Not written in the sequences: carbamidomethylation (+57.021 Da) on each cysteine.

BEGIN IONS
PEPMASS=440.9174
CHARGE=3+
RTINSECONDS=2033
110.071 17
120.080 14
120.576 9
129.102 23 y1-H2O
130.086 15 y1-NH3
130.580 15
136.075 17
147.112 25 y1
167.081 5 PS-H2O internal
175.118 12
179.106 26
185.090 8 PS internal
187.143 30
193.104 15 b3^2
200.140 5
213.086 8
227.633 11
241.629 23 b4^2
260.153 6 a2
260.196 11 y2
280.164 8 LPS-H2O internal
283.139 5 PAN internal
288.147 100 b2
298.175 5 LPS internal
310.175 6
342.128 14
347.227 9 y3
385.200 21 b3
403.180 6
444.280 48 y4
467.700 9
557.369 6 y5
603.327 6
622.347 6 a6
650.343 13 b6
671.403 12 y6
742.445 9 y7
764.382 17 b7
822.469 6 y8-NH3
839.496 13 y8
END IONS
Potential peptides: {"RMPPPANLPSLK": "99%"}
Modifications: none | Formula: C59H101N17O15S | Calculated mass: 1319.7384 Da | Error: -6.1 ppm | Neutral mass: 1319.730 Da

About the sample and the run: The sample derives from Homo sapiens. Proteolytic enzyme: trypsin. MS/MS on Orbitrap Exploris 480, fragmentation by HCD.